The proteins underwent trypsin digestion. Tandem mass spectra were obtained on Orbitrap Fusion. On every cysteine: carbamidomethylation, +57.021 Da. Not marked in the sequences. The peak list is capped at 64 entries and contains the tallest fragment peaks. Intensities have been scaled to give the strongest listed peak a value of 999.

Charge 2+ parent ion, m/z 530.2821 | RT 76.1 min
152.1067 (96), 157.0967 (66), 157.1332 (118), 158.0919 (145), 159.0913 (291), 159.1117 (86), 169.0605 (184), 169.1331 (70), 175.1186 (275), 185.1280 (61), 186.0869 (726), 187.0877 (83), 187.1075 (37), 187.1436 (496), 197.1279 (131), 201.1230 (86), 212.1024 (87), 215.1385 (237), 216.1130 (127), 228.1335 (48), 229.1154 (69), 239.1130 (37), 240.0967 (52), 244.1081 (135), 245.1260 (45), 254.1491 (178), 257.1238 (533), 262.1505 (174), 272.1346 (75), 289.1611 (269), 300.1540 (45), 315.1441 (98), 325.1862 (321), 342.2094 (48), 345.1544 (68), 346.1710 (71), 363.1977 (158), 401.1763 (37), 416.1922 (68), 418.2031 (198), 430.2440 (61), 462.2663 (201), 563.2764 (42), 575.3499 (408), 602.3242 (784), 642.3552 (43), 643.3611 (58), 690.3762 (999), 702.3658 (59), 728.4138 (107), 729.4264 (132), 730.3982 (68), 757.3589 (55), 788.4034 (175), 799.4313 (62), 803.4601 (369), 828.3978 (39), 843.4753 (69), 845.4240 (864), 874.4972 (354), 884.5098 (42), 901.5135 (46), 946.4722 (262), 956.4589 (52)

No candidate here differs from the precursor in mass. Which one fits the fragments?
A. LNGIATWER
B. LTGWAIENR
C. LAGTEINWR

B = LTGWAIENR. b and y ions matched in the spectrum: 3 for A, 9 for B and 3 for C.

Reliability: 99%
Peak annotations: 158.0919 = y1-NH3, 159.0913 = imm W, 175.1186 = y1, 187.1436 = a2, 197.1279 = b2-H2O, 215.1385 = b2, 254.1491 = b3-H2O, 272.1346 = y2-NH3, 289.1611 = y2, 315.1441 = GWA internal, 345.1544 = TGW internal, 401.1763 = y3-NH3, 416.1922 = TGWA internal, 418.2031 = y3, 602.3242 = y5, 642.3552 = b6, 788.4034 = y6, 828.3978 = y7-NH3, 845.4240 = y7, 946.4722 = y8